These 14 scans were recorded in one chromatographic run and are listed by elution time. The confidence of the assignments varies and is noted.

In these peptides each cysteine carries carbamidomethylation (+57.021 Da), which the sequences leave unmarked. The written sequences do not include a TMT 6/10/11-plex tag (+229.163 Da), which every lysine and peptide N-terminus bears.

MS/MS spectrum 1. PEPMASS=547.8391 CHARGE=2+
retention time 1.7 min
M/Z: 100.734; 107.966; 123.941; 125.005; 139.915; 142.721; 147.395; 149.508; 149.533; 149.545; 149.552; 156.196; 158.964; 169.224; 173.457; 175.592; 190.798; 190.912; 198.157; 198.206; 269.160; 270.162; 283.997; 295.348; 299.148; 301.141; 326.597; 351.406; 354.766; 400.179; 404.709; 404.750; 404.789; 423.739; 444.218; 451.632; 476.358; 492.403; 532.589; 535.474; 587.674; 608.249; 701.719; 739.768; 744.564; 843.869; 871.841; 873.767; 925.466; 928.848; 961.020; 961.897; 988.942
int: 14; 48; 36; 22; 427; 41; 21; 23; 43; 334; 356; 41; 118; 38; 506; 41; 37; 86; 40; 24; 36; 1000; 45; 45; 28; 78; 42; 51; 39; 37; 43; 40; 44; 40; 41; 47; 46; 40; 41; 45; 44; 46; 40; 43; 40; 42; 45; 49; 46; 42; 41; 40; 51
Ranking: no confident match
Precursor neutral mass: 1093.664 Da

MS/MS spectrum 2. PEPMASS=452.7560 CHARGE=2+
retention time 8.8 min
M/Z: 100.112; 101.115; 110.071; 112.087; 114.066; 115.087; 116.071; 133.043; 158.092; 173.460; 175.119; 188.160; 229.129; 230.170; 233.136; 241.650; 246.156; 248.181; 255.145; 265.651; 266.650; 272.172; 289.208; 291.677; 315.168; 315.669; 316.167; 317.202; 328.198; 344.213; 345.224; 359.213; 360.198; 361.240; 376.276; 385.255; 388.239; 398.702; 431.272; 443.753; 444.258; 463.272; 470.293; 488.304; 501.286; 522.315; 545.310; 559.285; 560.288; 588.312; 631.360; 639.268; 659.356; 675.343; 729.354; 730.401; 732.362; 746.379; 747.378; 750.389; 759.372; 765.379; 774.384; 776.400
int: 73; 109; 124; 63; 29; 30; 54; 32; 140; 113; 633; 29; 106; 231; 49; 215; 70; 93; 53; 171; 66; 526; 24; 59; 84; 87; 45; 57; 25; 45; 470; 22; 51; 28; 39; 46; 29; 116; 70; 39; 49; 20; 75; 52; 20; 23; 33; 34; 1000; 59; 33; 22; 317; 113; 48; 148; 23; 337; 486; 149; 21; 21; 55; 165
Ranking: {"SAGDVAR": 0.95}
Modified residues: only the fixed ones | Precursor mass error: -0.3 ppm | Bond coverage: 5 of 6 | Precursor neutral mass: 903.497 Da | Stretches of unproven order: G3-D4
Interpreted peaks: 175.12: y1; 246.16: y2; 345.22: y3; 588.31: y6; 317.20: b1; 388.24: b2; 560.29: b4; 659.36: b5; 158.09: y1-NH3; 229.13: y2-NH3; 328.20: y3-NH3; 289.21: a1; 631.36: a5; 443.75: parent-H2O++; 112.09: immonium R-NH3; 230.17: tag ion

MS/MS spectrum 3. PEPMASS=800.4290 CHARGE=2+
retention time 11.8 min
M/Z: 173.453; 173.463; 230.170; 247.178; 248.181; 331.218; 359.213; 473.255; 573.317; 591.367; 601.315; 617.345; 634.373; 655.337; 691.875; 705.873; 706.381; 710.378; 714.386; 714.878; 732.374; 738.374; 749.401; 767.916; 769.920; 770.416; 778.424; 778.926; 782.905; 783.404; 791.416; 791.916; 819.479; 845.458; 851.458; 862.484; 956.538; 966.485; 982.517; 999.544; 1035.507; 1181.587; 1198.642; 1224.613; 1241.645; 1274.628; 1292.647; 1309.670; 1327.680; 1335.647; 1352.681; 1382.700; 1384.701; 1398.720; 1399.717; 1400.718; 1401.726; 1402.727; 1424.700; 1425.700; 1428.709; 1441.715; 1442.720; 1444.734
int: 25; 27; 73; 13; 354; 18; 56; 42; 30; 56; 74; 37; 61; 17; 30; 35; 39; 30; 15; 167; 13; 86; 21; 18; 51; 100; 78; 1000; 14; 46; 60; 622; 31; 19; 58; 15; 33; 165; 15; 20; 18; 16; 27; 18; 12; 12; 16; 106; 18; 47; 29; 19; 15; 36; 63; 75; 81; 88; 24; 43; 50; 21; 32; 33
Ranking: no peptide assigned
Precursor neutral mass: 1598.843 Da

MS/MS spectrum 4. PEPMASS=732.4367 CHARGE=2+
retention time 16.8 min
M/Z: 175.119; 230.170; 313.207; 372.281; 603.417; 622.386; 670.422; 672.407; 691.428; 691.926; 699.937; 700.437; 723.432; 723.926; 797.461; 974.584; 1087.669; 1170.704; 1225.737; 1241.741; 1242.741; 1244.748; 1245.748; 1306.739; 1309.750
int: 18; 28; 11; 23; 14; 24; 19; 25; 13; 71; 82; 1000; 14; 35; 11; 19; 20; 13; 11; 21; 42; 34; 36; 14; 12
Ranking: {"M[Oxidation]IIEEAKR": 0.85}
Modified residues: oxidation on M1 | Precursor mass error: +0.4 ppm | Bond coverage: 4 of 7 | Precursor neutral mass: 1462.859 Da | Stretches of unproven order: I3-E5, A6-K7
Interpreted peaks: 175.12: y1; 603.42: y3; 974.58: y6; 1087.67: y7; 797.46: b5-CH4SO; 700.44: parent-CH4SO++; 723.43: parent-H2O++; 723.93: parent-NH3++; 230.17: tag ion

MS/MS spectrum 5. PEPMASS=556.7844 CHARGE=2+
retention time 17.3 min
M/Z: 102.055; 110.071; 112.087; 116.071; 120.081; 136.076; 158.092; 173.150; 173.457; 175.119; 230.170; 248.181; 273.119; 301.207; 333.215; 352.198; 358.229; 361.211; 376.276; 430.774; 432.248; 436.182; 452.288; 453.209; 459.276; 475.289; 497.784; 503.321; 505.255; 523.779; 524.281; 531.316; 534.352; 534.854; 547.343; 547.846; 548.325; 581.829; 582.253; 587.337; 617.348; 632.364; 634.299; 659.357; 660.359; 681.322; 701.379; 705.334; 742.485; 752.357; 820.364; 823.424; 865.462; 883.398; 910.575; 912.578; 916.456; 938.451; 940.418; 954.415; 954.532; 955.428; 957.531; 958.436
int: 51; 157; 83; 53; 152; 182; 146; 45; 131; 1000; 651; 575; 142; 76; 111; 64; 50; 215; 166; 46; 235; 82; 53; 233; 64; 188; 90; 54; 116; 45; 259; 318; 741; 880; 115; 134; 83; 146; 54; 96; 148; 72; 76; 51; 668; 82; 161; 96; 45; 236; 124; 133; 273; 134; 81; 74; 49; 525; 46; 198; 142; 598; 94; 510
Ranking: {"MAVEYDR": 0.99}
Modified residues: only the fixed ones | Precursor mass error: +0.7 ppm | Bond coverage: 6 of 6 | Precursor neutral mass: 1111.554 Da | Stretches of unproven order: none
Interpreted peaks: 175.12: y1; 453.21: y3; 582.25: y4; 681.32: y5; 752.36: y6; 361.21: b1; 432.25: b2; 531.32: b3; 660.36: b4; 823.42: b5; 938.45: b6; 158.09: y1-NH3; 273.12: y2-NH3; 436.18: y3-NH3; 333.22: a1; 503.32: a3; 632.36: a4; 102.06: immonium E; 112.09: immonium R-NH3; 136.08: immonium Y; 230.17: tag ion

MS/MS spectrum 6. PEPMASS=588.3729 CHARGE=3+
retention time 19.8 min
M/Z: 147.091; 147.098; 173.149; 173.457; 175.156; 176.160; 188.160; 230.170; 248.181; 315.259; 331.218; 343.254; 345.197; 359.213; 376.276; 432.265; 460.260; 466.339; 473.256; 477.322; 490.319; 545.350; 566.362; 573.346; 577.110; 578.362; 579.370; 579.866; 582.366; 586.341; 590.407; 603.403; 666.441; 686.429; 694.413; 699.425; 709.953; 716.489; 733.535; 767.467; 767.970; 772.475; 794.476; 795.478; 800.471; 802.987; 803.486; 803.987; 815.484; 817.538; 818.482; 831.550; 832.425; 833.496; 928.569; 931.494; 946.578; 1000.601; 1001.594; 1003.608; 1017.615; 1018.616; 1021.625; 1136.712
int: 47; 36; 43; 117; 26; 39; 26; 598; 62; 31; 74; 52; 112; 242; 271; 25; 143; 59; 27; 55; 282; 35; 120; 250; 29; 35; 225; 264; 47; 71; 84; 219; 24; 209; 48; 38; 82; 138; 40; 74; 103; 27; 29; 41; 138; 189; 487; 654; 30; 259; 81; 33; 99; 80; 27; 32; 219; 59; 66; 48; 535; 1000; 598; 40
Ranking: {"DSASLEVVKK": 0.90}
Modified residues: only the fixed ones | Precursor mass error: +9.1 ppm | Bond coverage: 6 of 9 | Precursor neutral mass: 1762.097 Da | Stretches of unproven order: A3-E6
Interpreted peaks: 376.28: y1; 733.54: y2; 466.34: y4++; 666.44: y8++; 709.95: y9++; 345.20: b1; 832.43: b6; 931.49: b7; 694.41: b9++; 582.37: parent-H2O+++; 230.17: tag ion

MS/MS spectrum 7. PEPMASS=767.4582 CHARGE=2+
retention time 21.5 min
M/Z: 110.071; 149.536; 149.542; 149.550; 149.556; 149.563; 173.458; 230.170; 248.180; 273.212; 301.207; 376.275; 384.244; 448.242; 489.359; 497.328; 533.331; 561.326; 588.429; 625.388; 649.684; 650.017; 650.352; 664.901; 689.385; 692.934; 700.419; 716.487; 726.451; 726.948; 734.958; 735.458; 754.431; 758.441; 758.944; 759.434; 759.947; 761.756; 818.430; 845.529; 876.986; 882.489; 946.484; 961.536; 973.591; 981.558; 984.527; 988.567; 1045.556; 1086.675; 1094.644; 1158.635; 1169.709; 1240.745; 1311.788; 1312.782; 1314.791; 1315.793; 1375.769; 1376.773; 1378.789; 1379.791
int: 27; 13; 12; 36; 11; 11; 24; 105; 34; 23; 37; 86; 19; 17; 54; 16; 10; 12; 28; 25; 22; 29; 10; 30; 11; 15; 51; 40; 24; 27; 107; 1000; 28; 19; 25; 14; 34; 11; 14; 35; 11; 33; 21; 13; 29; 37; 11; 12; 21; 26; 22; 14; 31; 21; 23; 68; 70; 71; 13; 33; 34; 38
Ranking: {"AM[Oxidation]LQEQVLK": 0.99}
Modified residues: oxidation on M2 | Precursor mass error: +1.1 ppm | Bond coverage: 8 of 8 | Precursor neutral mass: 1532.902 Da | Stretches of unproven order: none
Interpreted peaks: 376.28: y1; 489.36: y2; 588.43: y3; 716.49: y4; 845.53: y5; 973.59: y6; 1086.68: y7; 301.21: b1; 448.24: b2; 561.33: b3; 689.39: b4; 818.43: b5; 946.48: b6; 1045.56: b7; 1158.64: b8; 1169.71: y8-CH4SO; 384.24: b2-CH4SO; 497.33: b3-CH4SO; 625.39: b4-CH4SO; 754.43: b5-CH4SO; 882.49: b6-CH4SO; 981.56: b7-CH4SO; 1094.64: b8-CH4SO; 273.21: a1; 533.33: a3; 735.46: parent-CH4SO++; 758.94: parent-NH3++; 230.17: tag ion

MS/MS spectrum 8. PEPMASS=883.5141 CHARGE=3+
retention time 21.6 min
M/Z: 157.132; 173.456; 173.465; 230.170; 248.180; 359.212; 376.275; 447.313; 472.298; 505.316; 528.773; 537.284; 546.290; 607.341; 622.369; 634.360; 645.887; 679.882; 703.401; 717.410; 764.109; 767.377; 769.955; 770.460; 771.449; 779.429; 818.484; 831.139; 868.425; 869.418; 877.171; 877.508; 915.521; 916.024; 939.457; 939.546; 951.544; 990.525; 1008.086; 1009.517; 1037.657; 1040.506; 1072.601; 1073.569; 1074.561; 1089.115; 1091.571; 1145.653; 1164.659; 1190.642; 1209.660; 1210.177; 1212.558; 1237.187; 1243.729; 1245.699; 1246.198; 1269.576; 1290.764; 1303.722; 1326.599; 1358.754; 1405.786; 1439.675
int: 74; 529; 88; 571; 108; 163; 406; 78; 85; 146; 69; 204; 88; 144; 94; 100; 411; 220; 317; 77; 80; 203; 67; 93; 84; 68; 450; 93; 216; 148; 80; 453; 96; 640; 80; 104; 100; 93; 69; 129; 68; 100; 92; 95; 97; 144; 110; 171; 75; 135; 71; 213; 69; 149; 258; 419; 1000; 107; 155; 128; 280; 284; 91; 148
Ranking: {"ELGLEKDDKDAIEEK": 0.99}
Modified residues: only the fixed ones | Precursor mass error: +4.3 ppm | Bond coverage: 10 of 14 | Precursor neutral mass: 2647.520 Da | Stretches of unproven order: G3-E5, K6-D7, K9-D10
Interpreted peaks: 376.28: y1; 505.32: y2; 634.36: y3; 818.48: y5; 1290.76: y7; 645.89: y7++; 1405.79: y8; 703.40: y8++; 939.55: y10++; 1089.12: y13++; 1145.65: y14++; 764.11: y14+++; 359.21: b1; 472.30: b2; 771.45: b5; 1243.73: b7; 622.37: b7++; 1358.75: b8; 679.88: b8++; 916.02: b10++; 951.54: b11++; 1008.09: b12++; 1072.60: b13++; 877.51: parent-H2O+++; 230.17: tag ion

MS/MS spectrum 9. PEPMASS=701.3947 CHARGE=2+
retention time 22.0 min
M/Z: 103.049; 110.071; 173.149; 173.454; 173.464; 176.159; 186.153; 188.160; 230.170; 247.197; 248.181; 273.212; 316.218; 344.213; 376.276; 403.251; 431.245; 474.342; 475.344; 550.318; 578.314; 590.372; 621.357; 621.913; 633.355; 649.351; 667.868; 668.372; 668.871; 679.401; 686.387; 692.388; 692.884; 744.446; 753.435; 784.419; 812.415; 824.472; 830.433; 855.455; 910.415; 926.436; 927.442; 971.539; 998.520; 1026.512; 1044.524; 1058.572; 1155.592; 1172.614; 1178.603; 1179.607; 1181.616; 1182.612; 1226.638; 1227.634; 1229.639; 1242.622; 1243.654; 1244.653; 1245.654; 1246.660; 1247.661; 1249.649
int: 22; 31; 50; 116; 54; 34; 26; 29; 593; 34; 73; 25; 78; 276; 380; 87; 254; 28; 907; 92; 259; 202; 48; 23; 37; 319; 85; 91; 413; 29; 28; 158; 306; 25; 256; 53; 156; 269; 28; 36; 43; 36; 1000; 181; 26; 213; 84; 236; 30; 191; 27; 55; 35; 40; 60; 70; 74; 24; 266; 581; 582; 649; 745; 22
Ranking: {"NSFAYDVK": 0.99}
Modified residues: only the fixed ones | Precursor mass error: +3.1 ppm | Bond coverage: 7 of 7 | Precursor neutral mass: 1400.775 Da | Stretches of unproven order: none
Interpreted peaks: 376.28: y1; 475.34: y2; 590.37: y3; 753.44: y4; 824.47: y5; 971.54: y6; 1058.57: y7; 344.21: b1; 431.25: b2; 578.31: b3; 649.35: b4; 812.42: b5; 927.44: b6; 1026.51: b7; 910.42: b6-NH3; 316.22: a1; 403.25: a2; 550.32: a3; 621.36: a4; 784.42: a5; 998.52: a7; 692.39: parent-H2O++; 692.88: parent-NH3++; 230.17: tag ion

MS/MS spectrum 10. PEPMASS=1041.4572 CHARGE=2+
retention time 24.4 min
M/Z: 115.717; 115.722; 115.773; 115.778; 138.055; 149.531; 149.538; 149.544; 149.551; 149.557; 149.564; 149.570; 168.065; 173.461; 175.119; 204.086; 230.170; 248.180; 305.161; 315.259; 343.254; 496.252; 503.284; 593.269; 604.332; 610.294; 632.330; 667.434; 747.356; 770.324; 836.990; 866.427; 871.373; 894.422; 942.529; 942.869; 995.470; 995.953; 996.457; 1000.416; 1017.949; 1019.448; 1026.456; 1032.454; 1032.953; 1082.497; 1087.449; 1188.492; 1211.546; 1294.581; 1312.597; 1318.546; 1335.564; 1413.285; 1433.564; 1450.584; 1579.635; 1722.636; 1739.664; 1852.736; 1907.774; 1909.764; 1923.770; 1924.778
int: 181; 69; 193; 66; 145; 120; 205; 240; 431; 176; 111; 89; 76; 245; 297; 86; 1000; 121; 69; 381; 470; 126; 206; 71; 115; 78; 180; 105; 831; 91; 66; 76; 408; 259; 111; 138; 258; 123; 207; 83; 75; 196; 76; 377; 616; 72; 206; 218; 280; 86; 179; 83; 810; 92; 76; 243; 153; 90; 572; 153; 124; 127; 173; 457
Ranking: {"ICEDFTSETCNSSFR": 0.99}
Modified residues: only the fixed ones | Precursor mass error: -1.7 ppm | Bond coverage: 12 of 14 | Precursor neutral mass: 2080.900 Da | Stretches of unproven order: S12-F14
Interpreted peaks: 175.12: y1; 496.25: y4; 610.29: y5; 770.32: y6; 871.37: y7; 1000.42: y8; 1087.45: y9; 1188.49: y10; 1335.56: y11; 1450.58: y12; 1579.64: y13; 1739.66: y14; 343.25: b1; 503.28: b2; 632.33: b3; 747.36: b4; 894.42: b5; 995.47: b6; 1082.50: b7; 1211.55: b8; 1312.60: b9; 305.16: y2-NH3; 593.27: y5-NH3; 1318.55: y11-NH3; 1433.56: y12-NH3; 1722.64: y14-NH3; 1294.58: b9-H2O; 315.26: a1; 604.33: a3; 866.43: a5; 1032.45: parent-H2O++; 1032.95: parent-NH3++; 230.17: tag ion

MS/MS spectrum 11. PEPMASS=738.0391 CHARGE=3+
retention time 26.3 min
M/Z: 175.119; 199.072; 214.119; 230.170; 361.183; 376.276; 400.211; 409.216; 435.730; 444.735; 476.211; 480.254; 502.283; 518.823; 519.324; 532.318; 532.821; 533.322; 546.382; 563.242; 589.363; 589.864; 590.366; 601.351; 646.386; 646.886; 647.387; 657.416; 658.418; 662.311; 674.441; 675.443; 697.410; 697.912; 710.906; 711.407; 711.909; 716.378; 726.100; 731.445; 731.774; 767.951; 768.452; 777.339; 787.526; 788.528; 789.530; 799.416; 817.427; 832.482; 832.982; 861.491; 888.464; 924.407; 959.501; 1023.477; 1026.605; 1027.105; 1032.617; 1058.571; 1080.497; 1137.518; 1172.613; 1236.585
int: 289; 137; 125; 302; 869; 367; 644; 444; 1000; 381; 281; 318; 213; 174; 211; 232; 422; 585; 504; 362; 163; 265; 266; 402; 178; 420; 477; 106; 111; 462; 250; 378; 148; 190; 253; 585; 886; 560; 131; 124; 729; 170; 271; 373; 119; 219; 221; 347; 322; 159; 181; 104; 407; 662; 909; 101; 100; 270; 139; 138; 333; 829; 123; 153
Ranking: no reliable match
Precursor neutral mass: 2211.095 Da

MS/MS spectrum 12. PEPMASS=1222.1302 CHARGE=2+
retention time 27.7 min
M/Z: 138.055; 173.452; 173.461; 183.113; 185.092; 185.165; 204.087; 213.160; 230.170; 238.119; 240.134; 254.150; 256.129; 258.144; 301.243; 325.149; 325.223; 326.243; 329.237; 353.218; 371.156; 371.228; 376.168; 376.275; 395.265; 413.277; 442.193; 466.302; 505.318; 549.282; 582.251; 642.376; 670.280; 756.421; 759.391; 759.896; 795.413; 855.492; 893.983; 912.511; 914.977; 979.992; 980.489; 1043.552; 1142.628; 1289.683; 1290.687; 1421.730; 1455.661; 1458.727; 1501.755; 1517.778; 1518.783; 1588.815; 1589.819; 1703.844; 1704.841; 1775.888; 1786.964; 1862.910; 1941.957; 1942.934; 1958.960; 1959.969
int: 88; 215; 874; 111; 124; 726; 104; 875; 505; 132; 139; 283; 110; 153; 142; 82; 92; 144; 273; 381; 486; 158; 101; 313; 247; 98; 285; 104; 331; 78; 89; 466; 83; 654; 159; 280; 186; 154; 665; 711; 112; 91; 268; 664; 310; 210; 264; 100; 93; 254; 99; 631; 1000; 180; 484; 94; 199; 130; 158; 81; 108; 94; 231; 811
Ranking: unknown
Precursor neutral mass: 2442.246 Da

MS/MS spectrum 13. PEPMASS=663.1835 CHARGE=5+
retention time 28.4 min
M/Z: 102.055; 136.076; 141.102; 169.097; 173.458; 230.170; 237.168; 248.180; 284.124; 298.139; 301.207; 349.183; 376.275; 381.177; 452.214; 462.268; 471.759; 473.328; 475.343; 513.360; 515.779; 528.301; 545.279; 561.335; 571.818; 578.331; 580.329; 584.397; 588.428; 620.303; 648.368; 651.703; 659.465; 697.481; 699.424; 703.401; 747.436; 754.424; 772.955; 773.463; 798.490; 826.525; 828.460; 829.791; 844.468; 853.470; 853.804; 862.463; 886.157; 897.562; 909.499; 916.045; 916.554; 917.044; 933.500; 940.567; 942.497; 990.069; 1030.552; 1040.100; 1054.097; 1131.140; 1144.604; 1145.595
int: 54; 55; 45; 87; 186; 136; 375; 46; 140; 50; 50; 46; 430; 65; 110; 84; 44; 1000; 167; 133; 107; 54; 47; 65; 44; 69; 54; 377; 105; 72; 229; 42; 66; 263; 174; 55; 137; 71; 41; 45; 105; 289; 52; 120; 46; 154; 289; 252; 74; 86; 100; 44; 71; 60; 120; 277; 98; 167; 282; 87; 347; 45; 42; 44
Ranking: {"AVLGEVVLYSGARPLSHQPGPEAPALPK": 0.99}
Modified residues: only the fixed ones | Precursor mass error: +0.1 ppm | Bond coverage: 14 of 27 | Precursor neutral mass: 3310.881 Da | Stretches of unproven order: V2-L3, G4-E5, L8-R13, P14-H17, P19-G20, P21-E22, P24-A25
Interpreted peaks: 376.28: y1; 473.33: y2; 237.17: y2++; 301.21: b1; 513.36: b3; 699.42: b5; 798.49: b6; 897.56: b7; 772.96: b13++; 990.07: b17++; 1054.10: b18++; 1131.14: b20++; 754.42: b20+++; 829.79: b22+++; 853.47: b23+++; 909.50: b25+++; 284.12: internal GPE; 298.14: internal PEA; 381.18: internal PGPE; 452.21: internal PGPEA; 102.06: immonium E; 136.08: immonium Y; 230.17: tag ion; 773.46: b13++ isotope; 853.80: b23+++ isotope

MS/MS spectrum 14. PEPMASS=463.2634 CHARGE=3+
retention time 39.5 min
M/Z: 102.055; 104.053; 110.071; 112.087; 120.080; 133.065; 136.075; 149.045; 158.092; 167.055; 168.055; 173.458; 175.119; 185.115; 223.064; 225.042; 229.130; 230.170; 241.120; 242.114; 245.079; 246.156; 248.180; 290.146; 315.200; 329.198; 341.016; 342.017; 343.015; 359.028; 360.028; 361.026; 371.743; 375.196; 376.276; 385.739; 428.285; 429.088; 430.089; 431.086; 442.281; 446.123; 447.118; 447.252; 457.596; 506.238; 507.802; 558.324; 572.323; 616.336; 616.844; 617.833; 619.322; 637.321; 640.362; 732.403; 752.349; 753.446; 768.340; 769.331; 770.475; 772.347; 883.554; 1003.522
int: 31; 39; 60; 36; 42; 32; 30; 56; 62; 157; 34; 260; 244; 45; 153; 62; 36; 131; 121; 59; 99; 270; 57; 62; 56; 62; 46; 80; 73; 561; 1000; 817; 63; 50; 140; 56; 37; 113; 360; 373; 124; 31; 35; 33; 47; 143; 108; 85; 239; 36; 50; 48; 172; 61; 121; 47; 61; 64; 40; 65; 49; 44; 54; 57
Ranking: not identified
Precursor neutral mass: 1386.768 Da

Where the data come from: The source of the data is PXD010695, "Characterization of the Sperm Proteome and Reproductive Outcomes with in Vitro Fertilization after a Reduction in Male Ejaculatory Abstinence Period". This one is from Homo sapiens. Sample details: material: sperm from semen; clinical group: normal. Enzymatic digestion was performed using trypsin. The mass spectrometer used was Orbitrap Fusion, with HCD as the fragmentation method.